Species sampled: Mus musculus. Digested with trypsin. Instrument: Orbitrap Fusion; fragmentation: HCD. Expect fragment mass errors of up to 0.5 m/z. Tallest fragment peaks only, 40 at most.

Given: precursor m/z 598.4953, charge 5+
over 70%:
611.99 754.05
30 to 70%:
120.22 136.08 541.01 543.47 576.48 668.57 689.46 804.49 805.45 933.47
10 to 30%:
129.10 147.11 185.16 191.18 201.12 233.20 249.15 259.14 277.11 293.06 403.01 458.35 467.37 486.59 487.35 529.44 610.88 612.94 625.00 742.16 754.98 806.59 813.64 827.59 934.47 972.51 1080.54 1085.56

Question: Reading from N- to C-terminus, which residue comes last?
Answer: The residue is lysine (K).

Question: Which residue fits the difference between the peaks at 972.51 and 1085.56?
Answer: Spacing 113.05 -> leucine or isoleucine (L/I), residue mass 113.08.

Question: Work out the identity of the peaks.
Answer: 147.11 y1, 804.49 y8, 403.01 y8²⁺, 933.47 y9, 467.37 y9²⁺, 1080.54 y10, 541.01 y10²⁺, 576.48 y11²⁺, 611.99 y12²⁺, 668.57 y13²⁺, 742.16 y14²⁺, 972.51 b9, 1085.56 b10, 543.47 b10²⁺, 625.00 b11²⁺, 689.46 b12²⁺, 754.05 b13²⁺, 827.59 b14²⁺, 129.10 y1-H2O, 120.22 imm F, 136.08 imm Y, 805.45 y8 M+1, 934.47 y9 M+1

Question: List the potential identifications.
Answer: KEDEKAAAEIYEEFLAAFEGSDGNKVK - 99%